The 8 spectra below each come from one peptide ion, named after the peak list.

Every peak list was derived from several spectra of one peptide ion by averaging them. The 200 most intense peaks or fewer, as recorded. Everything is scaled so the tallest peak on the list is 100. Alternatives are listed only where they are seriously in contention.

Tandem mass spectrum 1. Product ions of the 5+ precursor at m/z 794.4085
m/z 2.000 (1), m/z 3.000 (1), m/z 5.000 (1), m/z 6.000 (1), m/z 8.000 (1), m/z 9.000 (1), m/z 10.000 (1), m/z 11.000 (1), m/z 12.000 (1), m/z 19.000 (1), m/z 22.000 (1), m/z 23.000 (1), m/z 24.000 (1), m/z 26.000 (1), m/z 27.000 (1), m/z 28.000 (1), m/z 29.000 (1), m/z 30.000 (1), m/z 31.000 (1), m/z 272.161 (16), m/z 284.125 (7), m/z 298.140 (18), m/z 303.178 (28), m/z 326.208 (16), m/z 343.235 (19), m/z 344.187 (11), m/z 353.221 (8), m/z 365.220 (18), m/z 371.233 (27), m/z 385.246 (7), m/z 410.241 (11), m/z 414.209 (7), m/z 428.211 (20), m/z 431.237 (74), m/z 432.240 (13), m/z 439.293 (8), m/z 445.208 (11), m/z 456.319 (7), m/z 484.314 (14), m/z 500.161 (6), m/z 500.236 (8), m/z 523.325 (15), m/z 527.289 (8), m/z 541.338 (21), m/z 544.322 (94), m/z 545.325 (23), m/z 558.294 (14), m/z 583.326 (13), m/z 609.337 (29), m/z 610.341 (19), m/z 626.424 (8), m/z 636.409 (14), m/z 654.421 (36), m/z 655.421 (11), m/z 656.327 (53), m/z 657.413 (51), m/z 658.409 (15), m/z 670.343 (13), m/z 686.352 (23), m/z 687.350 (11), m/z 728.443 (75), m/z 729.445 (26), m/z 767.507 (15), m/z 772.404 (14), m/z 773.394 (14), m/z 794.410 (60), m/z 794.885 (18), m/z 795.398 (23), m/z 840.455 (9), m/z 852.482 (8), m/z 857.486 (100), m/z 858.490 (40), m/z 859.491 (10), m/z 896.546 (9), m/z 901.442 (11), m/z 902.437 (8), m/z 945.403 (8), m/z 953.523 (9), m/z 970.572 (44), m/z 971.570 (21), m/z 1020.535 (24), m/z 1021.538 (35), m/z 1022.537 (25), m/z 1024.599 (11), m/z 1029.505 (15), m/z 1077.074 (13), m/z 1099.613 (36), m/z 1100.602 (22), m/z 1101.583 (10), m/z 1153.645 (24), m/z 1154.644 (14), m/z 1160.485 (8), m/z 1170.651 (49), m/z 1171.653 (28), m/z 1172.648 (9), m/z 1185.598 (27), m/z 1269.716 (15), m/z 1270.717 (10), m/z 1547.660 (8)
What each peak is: 303.18 is y2 +QR, 431.24 is y3 +Q, 544.32 is y4 +I, 728.44 is y6 +AL, 857.49 is y7 +E, 970.57 is y8 +I, 1099.61 is y9 +E, 1170.65 is y10 +A, 1269.72 is y11 +V, 272.16 is b3 +LSA, 371.23 is b4 +V, 484.31 is b5 +L, 541.34 is b6 +G, 654.42 is b7 +L, 767.51 is b8 +L, 896.55 is b9 +E, 1024.60 is b10 +Q, 1153.65 is b11 +E, 414.21 is y3-NH3, 527.29 is y4-NH3, 840.46 is y7-NH3, 353.22 is b4-H2O, 523.33 is b6-H2O, 636.41 is b7-H2O, 343.24 is a4, 456.32 is a5, 626.42 is a7, 794.41 is prec^5, 298.14 is internal PEA, 445.21 is internal PEAF, 500.24 is internal LEQE, 558.29 is internal PEAFL, 686.35 is internal PEAFLQ, 432.24 is y3 iso1, 545.33 is y4 iso1, 655.42 is b7 iso1, 687.35 is internal PEAFLQ iso1, 729.45 is y6 iso1, 858.49 is y7 iso1, 859.49 is y7 iso2, 971.57 is y8 iso1, 1100.60 is y9 iso1, 1154.64 is b11 iso1, 1171.65 is y10 iso1, 1172.65 is y10 iso2, 1270.72 is y11 iso1
Plausible peptides:
  LSAVLGLLEQEPEAFLQSGAQADDSEVAEIEALIQQR	99%
Modified residues: none
From protein: Cysteine--tRNA ligase (cysS, P21888)
Residues: 387-423

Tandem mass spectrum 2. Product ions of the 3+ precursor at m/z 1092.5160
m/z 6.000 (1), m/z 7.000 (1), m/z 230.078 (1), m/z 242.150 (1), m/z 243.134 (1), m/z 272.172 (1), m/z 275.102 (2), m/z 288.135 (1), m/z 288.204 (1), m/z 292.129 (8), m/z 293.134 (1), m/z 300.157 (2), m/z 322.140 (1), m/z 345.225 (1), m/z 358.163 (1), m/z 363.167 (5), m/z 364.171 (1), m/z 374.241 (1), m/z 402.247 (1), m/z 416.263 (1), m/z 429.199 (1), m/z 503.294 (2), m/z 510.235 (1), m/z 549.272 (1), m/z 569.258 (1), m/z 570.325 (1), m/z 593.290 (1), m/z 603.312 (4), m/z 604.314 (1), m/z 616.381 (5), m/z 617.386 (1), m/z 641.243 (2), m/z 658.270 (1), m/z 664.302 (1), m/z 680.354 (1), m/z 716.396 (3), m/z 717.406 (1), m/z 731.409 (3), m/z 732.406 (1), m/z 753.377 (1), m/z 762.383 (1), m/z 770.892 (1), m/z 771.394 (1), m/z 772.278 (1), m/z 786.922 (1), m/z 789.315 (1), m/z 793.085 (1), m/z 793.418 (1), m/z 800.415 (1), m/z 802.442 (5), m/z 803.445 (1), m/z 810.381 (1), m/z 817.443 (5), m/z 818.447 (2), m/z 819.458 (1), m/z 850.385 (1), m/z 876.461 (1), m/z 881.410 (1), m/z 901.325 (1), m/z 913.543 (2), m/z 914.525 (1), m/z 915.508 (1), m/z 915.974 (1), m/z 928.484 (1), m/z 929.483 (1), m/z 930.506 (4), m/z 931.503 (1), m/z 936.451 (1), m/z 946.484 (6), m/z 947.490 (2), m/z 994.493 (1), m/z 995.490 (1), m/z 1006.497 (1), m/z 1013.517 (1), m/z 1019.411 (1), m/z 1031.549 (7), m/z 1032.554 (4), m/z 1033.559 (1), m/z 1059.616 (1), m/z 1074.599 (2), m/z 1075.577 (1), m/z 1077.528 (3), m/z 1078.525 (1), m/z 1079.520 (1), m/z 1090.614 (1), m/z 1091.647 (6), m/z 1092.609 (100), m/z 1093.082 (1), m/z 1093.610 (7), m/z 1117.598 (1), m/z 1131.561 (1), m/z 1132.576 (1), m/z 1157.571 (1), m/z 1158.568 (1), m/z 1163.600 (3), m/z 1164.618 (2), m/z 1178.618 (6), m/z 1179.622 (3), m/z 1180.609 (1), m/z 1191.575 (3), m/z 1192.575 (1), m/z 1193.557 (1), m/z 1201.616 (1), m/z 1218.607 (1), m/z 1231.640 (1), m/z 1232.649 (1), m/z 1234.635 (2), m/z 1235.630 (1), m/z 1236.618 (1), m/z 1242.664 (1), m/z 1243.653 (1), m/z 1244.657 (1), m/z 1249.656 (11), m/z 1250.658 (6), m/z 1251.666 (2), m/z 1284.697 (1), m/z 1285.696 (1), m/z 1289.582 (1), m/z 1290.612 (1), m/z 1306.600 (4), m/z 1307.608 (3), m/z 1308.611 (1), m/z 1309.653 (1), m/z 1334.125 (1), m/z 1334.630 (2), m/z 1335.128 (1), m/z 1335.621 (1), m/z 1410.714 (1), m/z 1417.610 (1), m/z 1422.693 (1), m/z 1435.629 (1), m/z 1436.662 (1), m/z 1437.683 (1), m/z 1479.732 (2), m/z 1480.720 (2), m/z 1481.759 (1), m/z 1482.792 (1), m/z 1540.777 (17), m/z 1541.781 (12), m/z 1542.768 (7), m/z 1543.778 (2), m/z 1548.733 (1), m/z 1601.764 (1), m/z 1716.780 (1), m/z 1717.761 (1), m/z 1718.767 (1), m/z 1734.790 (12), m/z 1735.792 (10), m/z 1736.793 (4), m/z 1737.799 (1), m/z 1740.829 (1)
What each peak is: 374.24 is y3 +NLK, 603.31 is y5 +ND, 716.40 is y6 +L, 817.44 is y7 +T, 946.48 is y8 +E, 1540.78 is b15, 800.42 is y7-NH3, 928.48 is y8-H2O, 1289.58 is y11-H2O, 1717.76 is y15-H2O, 300.16 is internal ADL, 322.14 is internal FSS, 358.16 is internal DLE, 429.20 is internal ADLE, 604.31 is y5 iso1, 717.41 is y6 iso1, 818.45 is y7 iso1, 819.46 is y7 iso2, 929.48 is y8-H2O iso1, 947.49 is y8 iso1, 1541.78 is b15 iso1, 1542.77 is b15 iso2, 1543.78 is b15 iso3, 1718.77 is y15-H2O iso1
Plausible peptides:
  (ac)-MLAVSSLVFSSASFAADLEDN(deam)METLNDNLK	90%
Modified residues: acetylation on the N-terminus and deamidation on N21

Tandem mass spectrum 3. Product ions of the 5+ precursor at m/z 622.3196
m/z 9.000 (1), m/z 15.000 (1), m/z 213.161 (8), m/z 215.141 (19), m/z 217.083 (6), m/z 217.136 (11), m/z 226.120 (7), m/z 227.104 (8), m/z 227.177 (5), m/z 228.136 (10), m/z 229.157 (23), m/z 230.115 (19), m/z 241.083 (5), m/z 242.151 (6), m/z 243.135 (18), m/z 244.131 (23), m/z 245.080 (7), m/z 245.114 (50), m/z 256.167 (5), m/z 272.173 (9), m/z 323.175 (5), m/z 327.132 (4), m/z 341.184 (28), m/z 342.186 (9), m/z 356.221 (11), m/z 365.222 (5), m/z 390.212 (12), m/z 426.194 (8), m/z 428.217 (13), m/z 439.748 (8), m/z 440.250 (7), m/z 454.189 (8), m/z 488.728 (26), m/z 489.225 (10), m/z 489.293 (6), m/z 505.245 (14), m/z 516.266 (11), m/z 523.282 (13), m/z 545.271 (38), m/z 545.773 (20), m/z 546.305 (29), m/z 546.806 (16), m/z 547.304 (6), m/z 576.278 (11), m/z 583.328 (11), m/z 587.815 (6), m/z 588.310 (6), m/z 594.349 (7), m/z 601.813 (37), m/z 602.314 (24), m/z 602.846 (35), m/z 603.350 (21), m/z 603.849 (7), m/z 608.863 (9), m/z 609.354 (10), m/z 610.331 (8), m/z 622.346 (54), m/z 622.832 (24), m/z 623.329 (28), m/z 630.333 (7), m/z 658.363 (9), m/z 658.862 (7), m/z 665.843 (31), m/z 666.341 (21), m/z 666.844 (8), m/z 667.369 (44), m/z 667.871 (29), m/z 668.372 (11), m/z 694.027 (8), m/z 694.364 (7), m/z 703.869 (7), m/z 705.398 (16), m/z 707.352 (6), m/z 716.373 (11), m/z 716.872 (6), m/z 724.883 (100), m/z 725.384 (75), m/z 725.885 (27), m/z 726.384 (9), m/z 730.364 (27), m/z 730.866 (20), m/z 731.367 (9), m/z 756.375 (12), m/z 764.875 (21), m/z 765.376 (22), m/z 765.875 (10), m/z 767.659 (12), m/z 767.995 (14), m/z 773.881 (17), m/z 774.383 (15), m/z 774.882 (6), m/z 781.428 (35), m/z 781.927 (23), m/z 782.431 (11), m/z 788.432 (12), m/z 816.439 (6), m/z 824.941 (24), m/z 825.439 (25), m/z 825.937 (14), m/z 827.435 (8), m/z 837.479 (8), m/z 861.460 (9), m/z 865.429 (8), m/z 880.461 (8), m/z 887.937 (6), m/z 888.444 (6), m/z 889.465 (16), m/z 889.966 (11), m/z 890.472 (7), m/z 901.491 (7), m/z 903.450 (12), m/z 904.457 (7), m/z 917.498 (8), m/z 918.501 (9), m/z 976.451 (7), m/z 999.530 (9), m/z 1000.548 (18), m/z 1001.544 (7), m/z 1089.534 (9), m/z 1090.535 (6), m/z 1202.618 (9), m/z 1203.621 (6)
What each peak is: 439.75 is y7++, 546.31 is y9++ +NV, 602.85 is y10++ +L, 667.37 is y11++ +E, 724.88 is y12++ +D, 781.43 is y13++ +L, 824.94 is y14++ +S, 889.47 is y15++ +E, 454.19 is b4, 707.35 is b6 +PR, 976.45 is b9 +PGD, 488.73 is b9++, 1089.53 is b10 +I, 545.27 is b10++, 1202.62 is b11 +I, 601.81 is b11++, 665.84 is b12++ +Q, 730.36 is b13++ +E, 773.88 is b14++ +S, 887.94 is b16++ +LD, 505.25 is y4-NH3, 861.46 is y7-NH3, 658.36 is y11-H2O++, 716.37 is y12-NH3++, 880.46 is y15-H2O++, 764.88 is b14-H2O++, 426.19 is a4, 215.14 is internal EL-CO, 217.08 is internal ES, 227.18 is internal II, 228.14 is internal LN, 242.15 is internal IQ, 243.14 is internal EL, 245.08 is internal DE, 440.25 is y7++ iso1, 489.23 is b9++ iso1, 545.77 is b10++ iso1, 546.81 is y9++ iso1, 547.30 is y9++ iso2, 602.31 is b11++ iso1, 603.35 is y10++ iso1, 603.85 is y10++ iso2, 658.86 is y11-H2O++ iso1, 666.34 is b12++ iso1, 666.84 is b12++ iso2, 667.87 is y11++ iso1, 668.37 is y11++ iso2, 716.87 is y12-NH3++ iso1, 725.38 is y12++ iso1, 725.89 is y12++ iso2, 726.38 is y12++ iso3, 730.87 is b13++ iso1, 731.37 is b13++ iso2, 765.38 is b14-H2O++ iso1, 765.88 is b14-H2O++ iso2, 774.38 is b14++ iso1, 774.88 is b14++ iso2, 781.93 is y13++ iso1, 782.43 is y13++ iso2, 825.44 is y14++ iso1, 825.94 is y14++ iso2, 888.44 is b16++ iso1, 889.97 is y15++ iso1, 890.47 is y15++ iso2, 1090.54 is b10 iso1, 1203.62 is b11 iso1
Plausible peptides:
  MANHPRPGDIIQESLDELNVSLREFAR	99%
Modified residues: none
From protein: Uncharacterized HTH-type transcriptional regulator YddM (yddM, P67699)
Residues: 3-29

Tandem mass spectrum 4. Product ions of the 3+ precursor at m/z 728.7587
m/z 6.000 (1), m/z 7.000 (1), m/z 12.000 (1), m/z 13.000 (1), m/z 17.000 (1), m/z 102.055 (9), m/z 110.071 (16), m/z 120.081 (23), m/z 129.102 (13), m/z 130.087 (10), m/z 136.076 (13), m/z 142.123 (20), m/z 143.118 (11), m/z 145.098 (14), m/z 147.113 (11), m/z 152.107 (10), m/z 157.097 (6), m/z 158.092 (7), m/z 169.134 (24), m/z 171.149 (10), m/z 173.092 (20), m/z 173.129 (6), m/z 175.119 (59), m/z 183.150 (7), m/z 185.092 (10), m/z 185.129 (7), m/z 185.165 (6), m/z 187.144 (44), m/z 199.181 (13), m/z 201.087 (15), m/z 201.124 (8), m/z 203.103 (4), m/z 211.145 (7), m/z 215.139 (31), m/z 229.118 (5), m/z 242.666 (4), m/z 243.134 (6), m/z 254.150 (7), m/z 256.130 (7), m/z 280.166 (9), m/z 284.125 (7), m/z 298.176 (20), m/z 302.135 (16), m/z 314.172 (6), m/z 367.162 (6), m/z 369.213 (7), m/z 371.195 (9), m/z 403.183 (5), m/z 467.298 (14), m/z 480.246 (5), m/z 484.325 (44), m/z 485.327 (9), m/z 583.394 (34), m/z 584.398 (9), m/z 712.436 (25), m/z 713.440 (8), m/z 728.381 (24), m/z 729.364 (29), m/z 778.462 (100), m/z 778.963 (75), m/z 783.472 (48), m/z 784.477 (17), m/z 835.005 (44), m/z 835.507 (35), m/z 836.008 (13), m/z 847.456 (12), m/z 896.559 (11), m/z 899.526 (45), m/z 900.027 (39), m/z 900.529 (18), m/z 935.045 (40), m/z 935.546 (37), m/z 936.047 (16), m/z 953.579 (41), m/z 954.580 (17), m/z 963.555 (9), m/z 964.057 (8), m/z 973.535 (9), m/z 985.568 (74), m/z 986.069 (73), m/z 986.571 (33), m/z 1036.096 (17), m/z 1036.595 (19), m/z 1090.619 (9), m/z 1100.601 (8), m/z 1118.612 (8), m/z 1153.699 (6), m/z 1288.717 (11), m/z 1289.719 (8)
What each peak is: 175.12 is y1 +R, 484.33 is y4 +PVI, 242.67 is y4++, 583.39 is y5 +V, 712.44 is y6 +E, 783.47 is y7 +A, 896.56 is y8 +I, 953.58 is y9 +G, 1153.70 is y11 +SL, 899.53 is y17++, 935.05 is y18++ +A, 985.57 is y19++ +T, 1036.10 is y20++ +T, 215.14 is b2 +LT, 847.46 is b8, 1118.61 is b11 +IAS, 1288.72 is b13 +LG, 158.09 is y1-NH3, 467.30 is y4-NH3, 298.18 is b3-H2O, 369.21 is b4-H2O, 1100.60 is b11-H2O, 187.14 is a2, 1090.62 is a11, 145.10 is internal TA-CO, 173.09 is internal TA, 173.13 is internal SL-CO, 183.15 is internal LP-CO, 185.09 is internal TT-H2O, 185.13 is internal IA, 201.09 is internal AE, 201.12 is internal SL, 203.10 is internal TT, 211.15 is internal LP, 229.12 is internal EV, 314.17 is internal IAE, 371.20 is internal GIAE, 102.06 is E immonium, 485.33 is y4 iso1, 584.40 is y5 iso1, 713.44 is y6 iso1, 784.48 is y7 iso1, 900.03 is y17++ iso1, 900.53 is y17++ iso2, 935.55 is y18++ iso1, 936.05 is y18++ iso2, 954.58 is y9 iso1, 986.07 is y19++ iso1, 986.57 is y19++ iso2, 1036.60 is y20++ iso1, 1289.72 is b13 iso1
Plausible peptides:
  LTTAELPVIASLGIAEVPVIR and a sodium ion in place of a proton (+21.982 Da), position not fixed by the fragments	99%
From protein: Molybdopterin molybdenumtransferase (moeA, P12281)
Residues: 156-176

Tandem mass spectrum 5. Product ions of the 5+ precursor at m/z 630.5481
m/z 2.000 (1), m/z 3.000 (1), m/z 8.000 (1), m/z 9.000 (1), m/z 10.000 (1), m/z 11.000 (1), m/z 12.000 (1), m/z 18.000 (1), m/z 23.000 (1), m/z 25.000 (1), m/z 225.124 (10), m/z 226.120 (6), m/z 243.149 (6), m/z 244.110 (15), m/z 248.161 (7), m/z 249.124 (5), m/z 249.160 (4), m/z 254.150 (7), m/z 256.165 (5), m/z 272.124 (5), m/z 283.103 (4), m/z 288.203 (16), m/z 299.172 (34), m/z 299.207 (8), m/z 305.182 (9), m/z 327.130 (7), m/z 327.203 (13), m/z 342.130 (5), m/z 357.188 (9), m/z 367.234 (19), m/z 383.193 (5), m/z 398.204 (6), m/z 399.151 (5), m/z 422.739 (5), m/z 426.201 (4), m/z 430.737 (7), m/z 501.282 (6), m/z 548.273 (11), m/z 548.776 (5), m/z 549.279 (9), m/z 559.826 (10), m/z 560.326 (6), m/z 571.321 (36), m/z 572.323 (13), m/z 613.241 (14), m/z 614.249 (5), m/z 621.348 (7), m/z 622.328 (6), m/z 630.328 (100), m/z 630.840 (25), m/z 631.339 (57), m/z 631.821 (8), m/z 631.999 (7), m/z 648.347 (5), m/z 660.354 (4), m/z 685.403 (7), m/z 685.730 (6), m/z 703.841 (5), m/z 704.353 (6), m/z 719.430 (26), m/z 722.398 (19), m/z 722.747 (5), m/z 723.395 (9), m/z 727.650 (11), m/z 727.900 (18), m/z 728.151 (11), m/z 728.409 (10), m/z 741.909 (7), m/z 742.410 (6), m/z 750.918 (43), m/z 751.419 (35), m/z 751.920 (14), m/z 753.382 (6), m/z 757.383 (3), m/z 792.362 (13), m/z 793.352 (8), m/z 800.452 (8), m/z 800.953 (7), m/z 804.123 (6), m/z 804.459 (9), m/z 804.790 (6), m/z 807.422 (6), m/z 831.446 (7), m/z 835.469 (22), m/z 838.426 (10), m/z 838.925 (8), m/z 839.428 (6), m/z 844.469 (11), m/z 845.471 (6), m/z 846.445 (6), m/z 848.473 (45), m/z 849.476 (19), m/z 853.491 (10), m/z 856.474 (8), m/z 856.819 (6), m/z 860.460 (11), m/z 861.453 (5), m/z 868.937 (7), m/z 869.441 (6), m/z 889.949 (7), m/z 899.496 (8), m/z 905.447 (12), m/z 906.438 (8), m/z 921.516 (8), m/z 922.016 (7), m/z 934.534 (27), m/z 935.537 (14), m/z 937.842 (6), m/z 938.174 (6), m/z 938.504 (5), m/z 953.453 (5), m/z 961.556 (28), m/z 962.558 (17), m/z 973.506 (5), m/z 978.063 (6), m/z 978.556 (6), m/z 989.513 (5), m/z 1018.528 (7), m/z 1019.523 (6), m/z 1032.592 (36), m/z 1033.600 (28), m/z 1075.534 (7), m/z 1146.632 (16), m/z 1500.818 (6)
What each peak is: 248.16 is y2 +TK, 853.49 is y7, 559.83 is y9++ +HK, 1500.82 is y13, 750.92 is y13++, 800.45 is y14++ +V, 921.52 is y16++ +NK, 978.06 is y17++ +L, 685.40 is y18+++ +V, 804.12 is y21+++ +DIQ, 741.91 is y13-H2O++, 225.12 is b2-NH3, 560.33 is y9++ iso1, 685.73 is y18+++ iso1, 742.41 is y13-H2O++ iso1, 751.42 is y13++ iso1, 751.92 is y13++ iso2, 800.95 is y14++ iso1, 804.46 is y21+++ iso1, 804.79 is y21+++ iso2, 922.02 is y16++ iso1, 978.56 is y17++ iso1
Plausible peptides:
  LQPDEGVDIQVLNKVPGLDHKHNLQITK	90%
Modified residues: none
From protein: Glucose-6-phosphate 1-dehydrogenase (zwf, P0AC53)
Residues: 376-403

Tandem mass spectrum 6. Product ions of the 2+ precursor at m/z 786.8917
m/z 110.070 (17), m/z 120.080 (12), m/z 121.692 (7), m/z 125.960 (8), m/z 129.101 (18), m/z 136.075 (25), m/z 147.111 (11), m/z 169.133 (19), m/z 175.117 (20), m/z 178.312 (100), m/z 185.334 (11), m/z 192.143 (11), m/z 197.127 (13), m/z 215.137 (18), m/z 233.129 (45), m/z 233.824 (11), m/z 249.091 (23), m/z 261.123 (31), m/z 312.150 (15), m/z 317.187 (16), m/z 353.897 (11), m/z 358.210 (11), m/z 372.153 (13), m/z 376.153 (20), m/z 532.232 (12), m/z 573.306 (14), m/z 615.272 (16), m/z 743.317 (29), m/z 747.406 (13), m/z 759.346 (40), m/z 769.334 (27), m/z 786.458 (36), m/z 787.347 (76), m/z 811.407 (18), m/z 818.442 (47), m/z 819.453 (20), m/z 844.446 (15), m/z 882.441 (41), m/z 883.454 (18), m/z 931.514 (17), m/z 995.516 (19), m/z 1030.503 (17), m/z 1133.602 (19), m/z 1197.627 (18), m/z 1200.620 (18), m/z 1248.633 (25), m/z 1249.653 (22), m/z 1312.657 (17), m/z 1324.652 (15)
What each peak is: 175.12 is y1 +R, 811.41 is y7, 882.44 is y8 +A, 995.52 is y9 +L, 1197.63 is y11 +TT, 1312.66 is y12 +D, 261.12 is b2 +M(ox)L, 376.15 is b3 +D, 747.41 is y7-CH4SO, 818.44 is y8-CH4SO, 1248.63 is y12-CH4SO, 197.13 is b2-CH4SO, 312.15 is b3-CH4SO, 233.13 is a2, 120.08 is F immonium, 819.45 is y8-CH4SO iso1, 883.45 is y8 iso1, 1249.65 is y12-CH4SO iso1
Plausible peptides:
  M(ox)LDTTLAM(ox)ATVAFR	90%
Modified residues: oxidation on M1 and oxidation on M8
From protein: D-erythrose-4-phosphate dehydrogenase (epd, P0A9B6)
Residues: 326-339

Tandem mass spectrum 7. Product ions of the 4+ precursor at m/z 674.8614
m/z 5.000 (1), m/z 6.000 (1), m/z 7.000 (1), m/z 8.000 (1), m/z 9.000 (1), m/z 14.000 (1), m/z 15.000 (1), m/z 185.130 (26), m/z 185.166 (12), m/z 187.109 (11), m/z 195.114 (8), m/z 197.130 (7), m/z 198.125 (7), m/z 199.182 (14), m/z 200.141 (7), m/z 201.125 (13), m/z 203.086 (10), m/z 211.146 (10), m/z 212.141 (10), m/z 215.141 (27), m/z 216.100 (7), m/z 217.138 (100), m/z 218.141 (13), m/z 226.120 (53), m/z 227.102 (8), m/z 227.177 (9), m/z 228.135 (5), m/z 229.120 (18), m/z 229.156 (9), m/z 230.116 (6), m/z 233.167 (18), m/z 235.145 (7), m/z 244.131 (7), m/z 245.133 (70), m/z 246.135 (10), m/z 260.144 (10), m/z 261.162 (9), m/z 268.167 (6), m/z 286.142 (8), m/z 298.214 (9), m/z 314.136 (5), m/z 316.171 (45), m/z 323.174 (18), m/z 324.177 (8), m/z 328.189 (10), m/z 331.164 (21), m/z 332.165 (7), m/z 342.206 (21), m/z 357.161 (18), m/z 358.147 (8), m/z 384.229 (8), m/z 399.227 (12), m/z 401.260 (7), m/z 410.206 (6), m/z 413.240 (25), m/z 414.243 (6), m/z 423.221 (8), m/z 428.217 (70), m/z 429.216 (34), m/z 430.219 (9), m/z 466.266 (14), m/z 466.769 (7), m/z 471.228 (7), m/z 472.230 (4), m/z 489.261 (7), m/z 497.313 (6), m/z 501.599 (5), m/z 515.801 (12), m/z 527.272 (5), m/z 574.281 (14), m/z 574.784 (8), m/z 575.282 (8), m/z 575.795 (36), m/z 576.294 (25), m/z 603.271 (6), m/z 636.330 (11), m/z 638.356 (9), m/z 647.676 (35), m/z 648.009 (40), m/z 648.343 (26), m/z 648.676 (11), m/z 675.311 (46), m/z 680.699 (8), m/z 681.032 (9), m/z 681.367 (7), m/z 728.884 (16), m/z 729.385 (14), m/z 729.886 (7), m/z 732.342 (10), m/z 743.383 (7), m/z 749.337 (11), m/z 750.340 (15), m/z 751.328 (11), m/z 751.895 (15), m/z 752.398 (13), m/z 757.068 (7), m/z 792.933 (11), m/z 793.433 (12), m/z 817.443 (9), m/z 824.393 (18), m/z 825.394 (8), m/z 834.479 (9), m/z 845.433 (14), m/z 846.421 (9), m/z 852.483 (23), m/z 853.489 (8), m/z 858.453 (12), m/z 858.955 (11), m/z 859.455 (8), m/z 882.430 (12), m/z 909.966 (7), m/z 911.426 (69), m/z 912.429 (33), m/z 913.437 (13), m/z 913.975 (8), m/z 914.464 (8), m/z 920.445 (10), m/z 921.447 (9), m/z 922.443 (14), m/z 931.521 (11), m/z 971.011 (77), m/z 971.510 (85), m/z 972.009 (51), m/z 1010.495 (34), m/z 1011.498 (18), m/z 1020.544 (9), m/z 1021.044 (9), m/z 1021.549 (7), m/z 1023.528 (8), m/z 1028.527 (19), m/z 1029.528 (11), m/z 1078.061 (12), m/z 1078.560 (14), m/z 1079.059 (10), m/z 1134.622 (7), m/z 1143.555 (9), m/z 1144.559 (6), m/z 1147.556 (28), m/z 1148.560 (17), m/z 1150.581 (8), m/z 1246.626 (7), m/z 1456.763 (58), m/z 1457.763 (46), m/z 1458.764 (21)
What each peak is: 489.26 is y4, 636.33 is y5 +F, 824.39 is y7 +GM, 911.43 is y8 +S, 1010.50 is y9 +V, 1147.56 is y10 +H, 574.28 is y10++, 1246.63 is y11 +V, 1456.76 is y13 +PL, 728.88 is y13++, 792.93 is y14++ +K, 858.45 is y15++ +M, 971.01 is y17++ +PQ, 647.68 is y17+++, 1020.54 is y18++ +V, 680.70 is y18+++, 1078.06 is y19++ +D, 245.13 is b2 +LM, 316.17 is b3 +A, 750.34 is y6-NH3, 913.98 is y16-NH3++, 217.14 is a2, 185.13 is internal AL, 187.11 is internal VS, 197.13 is internal VP, 198.13 is internal PQ-CO, 199.18 is internal LI-CO, 201.13 is internal ID-CO, 203.09 is internal MA, 211.15 is internal PL, 226.12 is internal PQ, 227.18 is internal LI, 229.12 is internal ID, 244.13 is internal VSG, 260.14 is internal MK, 298.21 is internal ALI, 328.19 is internal IDV, 342.21 is internal LID, 357.16 is internal PQM, 413.24 is internal ALID, 218.14 is a2 iso1, 246.14 is b2 iso1, 414.24 is internal ALID iso1, 574.78 is y10++ iso1, 575.28 is y10++ iso2, 648.01 is y17+++ iso1, 648.34 is y17+++ iso2, 648.68 is y17+++ iso3, 681.03 is y18+++ iso1, 681.37 is y18+++ iso2, 729.39 is y13++ iso1, 729.89 is y13++ iso2, 793.43 is y14++ iso1, 825.39 is y7 iso1, 858.96 is y15++ iso1, 859.46 is y15++ iso2, 912.43 is y8 iso1, 913.44 is y8 iso2, 914.46 is y16-NH3++ iso1, 971.51 is y17++ iso1, 972.01 is y17++ iso2, 1011.50 is y9 iso1, 1021.04 is y18++ iso1, 1021.55 is y18++ iso2, 1078.56 is y19++ iso1, 1079.06 is y19++ iso2, 1148.56 is y10 iso1, 1457.76 is y13 iso1, 1458.76 is y13 iso2
Plausible peptides:
  LMALIDVPQMKPLVHVSGMFGAWR	99%
Modified residues: none
From protein: Exodeoxyribonuclease I (sbcB, P04995)
Residues: 217-240

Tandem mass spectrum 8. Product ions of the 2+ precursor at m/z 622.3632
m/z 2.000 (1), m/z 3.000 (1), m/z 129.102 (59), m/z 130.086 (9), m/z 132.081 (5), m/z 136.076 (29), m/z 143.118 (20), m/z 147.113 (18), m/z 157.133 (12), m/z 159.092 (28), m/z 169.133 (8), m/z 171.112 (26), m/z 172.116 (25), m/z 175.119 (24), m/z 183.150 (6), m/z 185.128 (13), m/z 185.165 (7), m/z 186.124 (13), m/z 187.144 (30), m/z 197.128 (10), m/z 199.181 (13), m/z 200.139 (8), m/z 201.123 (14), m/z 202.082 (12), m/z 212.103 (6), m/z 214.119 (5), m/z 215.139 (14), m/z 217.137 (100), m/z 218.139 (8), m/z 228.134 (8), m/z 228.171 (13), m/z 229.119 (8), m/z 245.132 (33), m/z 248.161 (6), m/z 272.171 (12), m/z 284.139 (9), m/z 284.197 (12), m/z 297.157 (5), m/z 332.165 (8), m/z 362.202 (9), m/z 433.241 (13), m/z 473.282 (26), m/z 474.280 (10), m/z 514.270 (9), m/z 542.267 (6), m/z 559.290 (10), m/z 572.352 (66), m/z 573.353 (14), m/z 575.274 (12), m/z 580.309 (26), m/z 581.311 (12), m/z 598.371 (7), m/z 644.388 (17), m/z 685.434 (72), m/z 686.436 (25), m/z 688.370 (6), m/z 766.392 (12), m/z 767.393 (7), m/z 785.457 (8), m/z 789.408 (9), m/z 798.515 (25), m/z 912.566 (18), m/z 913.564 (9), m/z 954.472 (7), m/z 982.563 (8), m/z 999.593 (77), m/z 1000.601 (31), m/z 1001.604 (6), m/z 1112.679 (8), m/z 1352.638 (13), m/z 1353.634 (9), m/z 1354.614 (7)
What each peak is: 175.12 is y1 +R, 473.28 is y4 +NAI, 572.35 is y5 +V, 685.43 is y6 +I, 798.52 is y7 +L, 912.57 is y8 +N, 999.59 is y9 +S, 1112.68 is y10 +L, 245.13 is b2 +ML, 332.17 is b3 +S, 559.29 is b5 +NL, 982.56 is y9-NH3, 542.27 is b5-NH3, 217.14 is a2, 157.13 is internal AI-CO, 185.13 is internal AI, 186.12 is internal VN-CO, 200.14 is internal NL-CO, 201.12 is internal LS, 202.08 is internal SN, 214.12 is internal VN, 228.13 is internal NL, 218.14 is a2 iso1, 474.28 is y4 iso1, 573.35 is y5 iso1, 686.44 is y6 iso1, 913.56 is y8 iso1, 1000.60 is y9 iso1, 1001.60 is y9 iso2
Plausible peptides:
  MLSNLIVNAIR	99%
Modified residues: none
From protein: Sensor histidine kinase HprS (hprS, P76339)
Residues: 352-362

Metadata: The origin of the sample is Escherichia coli. Fragmentation by HCD.